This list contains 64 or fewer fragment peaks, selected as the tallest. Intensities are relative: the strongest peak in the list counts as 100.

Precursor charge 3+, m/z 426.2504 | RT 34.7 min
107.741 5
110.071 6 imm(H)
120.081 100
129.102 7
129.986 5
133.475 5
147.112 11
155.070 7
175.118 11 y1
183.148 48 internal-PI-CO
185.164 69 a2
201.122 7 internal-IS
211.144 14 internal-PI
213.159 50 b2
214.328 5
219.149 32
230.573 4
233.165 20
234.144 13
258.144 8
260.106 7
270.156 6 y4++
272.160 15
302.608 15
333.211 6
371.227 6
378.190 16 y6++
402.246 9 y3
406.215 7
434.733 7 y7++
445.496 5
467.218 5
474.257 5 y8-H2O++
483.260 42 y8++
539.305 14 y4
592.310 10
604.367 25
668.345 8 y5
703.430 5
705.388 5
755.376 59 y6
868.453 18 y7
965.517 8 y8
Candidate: VLVPISEHINR
Assignment confidence: 99%
Formula: C57H97N17O16
Explained intensity: 55%
Bond coverage: 8 of 10
Organism: Aspergillus brasiliensis
Observed mass: 1275.729 Da

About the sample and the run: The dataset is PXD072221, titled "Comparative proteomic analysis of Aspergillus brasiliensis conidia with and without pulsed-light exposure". Species: Aspergillus brasiliensis CBS 101740. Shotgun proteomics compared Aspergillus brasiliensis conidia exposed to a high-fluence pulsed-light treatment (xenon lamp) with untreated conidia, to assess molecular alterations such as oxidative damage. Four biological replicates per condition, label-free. Experimental condition: strain: CBS 101740; material: conidia; treatment: untreated control; dose: 0 J/cm2. Protease: trypsin. Spectra were acquired on Q Exactive HF.